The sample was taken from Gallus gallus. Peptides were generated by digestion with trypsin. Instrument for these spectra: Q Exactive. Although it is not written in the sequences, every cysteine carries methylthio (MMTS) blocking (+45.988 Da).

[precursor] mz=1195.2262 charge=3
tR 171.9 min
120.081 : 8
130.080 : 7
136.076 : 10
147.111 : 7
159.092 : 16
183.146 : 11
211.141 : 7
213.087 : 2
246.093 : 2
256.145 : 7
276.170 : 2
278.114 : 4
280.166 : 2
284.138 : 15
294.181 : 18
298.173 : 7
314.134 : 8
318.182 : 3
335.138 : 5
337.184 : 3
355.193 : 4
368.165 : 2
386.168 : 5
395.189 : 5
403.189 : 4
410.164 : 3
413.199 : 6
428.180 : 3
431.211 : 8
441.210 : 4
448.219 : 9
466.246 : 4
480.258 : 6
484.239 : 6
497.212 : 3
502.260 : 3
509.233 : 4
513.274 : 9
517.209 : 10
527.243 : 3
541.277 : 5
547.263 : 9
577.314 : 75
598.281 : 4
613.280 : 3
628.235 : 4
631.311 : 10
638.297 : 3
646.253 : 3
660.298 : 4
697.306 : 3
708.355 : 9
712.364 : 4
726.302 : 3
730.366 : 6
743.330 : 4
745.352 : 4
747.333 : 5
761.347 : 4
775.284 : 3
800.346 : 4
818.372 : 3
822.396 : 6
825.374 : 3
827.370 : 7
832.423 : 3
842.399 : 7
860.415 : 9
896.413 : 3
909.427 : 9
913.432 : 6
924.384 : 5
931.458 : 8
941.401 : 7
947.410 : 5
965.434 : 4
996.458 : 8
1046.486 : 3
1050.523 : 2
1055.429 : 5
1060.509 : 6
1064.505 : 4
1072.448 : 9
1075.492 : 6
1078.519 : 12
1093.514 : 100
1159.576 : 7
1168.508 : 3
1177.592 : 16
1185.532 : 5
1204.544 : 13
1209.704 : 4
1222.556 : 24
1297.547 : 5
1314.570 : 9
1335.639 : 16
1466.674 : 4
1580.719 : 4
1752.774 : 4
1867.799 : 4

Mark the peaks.
  147.111 y1
  294.181 y2
  480.258 y3
  577.314 y4
  708.355 y5
  822.396 y6
  909.427 y7
  996.458 y8
  1093.514 y9
  547.263 y9²⁺
  1222.556 y10
  1335.639 y11
  1466.674 y12
  1580.719 y13
  1752.774 y15
  448.219 b4
  660.298 b6
  761.347 b7
  860.415 b8
  931.458 b9
  1078.519 b10
  1177.592 b11
  276.170 y2-H2O
  403.189 y6-NH3²⁺
  1204.544 y10-H2O
  743.330 b7-H2O
  842.399 b8-H2O
  1060.509 b10-H2O
  1159.576 b11-H2O
  832.423 a8
  1050.523 a10
  213.087 int(PD)
  246.093 int(NM)
  256.145 int(PW-CO)
  278.114 int(YN)
  284.138 int(PW)
  314.134 int(PDT)
  318.182 int(VAF)
  386.168 int(PSSN)
  428.180 int(NPDT)
  484.239 int(PDTVA)
  517.209 int(PSSNM)
  541.277 int(PISGW)
  631.311 int(PDTVAF)
  120.081 F immonium
  136.076 Y immonium
  159.092 W immonium

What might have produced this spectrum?
IGYNPDTVAFVPISGWNGDNMLEPSSNMPWFK
Estimated probability: 99%

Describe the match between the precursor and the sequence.
Theoretical m/z 1195.2269; mass error -0.6 ppm.

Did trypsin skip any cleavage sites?
Zero missed sites.